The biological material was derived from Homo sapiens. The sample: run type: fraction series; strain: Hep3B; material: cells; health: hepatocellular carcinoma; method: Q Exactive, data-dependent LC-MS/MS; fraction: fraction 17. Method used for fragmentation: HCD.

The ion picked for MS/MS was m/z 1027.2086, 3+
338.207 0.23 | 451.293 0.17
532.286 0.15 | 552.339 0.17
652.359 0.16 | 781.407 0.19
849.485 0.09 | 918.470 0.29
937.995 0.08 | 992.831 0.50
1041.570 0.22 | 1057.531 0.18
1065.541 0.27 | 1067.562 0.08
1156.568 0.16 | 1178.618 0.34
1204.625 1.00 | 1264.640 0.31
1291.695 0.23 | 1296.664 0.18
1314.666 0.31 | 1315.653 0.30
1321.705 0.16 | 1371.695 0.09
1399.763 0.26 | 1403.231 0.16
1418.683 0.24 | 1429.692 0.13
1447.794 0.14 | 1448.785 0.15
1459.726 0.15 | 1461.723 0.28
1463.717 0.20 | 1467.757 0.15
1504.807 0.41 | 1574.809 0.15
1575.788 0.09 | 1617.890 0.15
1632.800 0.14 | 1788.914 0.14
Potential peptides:
#1 (ac)-EILFSVDSSINQSIGGVILFHETLYQK, 0.90
Mods: acetylation on the N-terminus; Calculated monoisotopic mass: 3078.5914 Da; Matched intensity: 33%; Protein: Fructose-bisphosphate aldolase B (ALDOB, P05062); Species: Homo sapiens; Observed mass: 3078.604 Da; Residues the ladder does not order: E1-S13, G16-V17, T23-L24, Q26-K27
Annotation:
338.207 0.23 (?) | 451.293 0.17 (?)
532.286 0.15 (?) | 552.339 0.17 (?)
652.359 0.16 (y5) | 781.407 0.19 (y6)
849.485 0.09 (?) | 918.470 0.29 (y7)
937.995 0.08 (?) | 992.831 0.50 (?)
1041.570 0.22 (?) | 1057.531 0.18 (?)
1065.541 0.27 (y8) | 1067.562 0.08 (?)
1156.568 0.16 (?) | 1178.618 0.34 (y9)
1204.625 1.00 (?) | 1264.640 0.31 (?)
1291.695 0.23 (y10) | 1296.664 0.18 (?)
1314.666 0.31 (?) | 1315.653 0.30 (?)
1321.705 0.16 (b24^2) | 1371.695 0.09 (?)
1399.763 0.26 (?) | 1403.231 0.16 (b25^2)
1418.683 0.24 (?) | 1429.692 0.13 (?)
1447.794 0.14 (y12) | 1448.785 0.15 (?)
1459.726 0.15 (?) | 1461.723 0.28 (?)
1463.717 0.20 (?) | 1467.757 0.15 (?)
1504.807 0.41 (y13) | 1574.809 0.15 (?)
1575.788 0.09 (b14) | 1617.890 0.15 (y14)
1632.800 0.14 (b15) | 1788.914 0.14 (b17)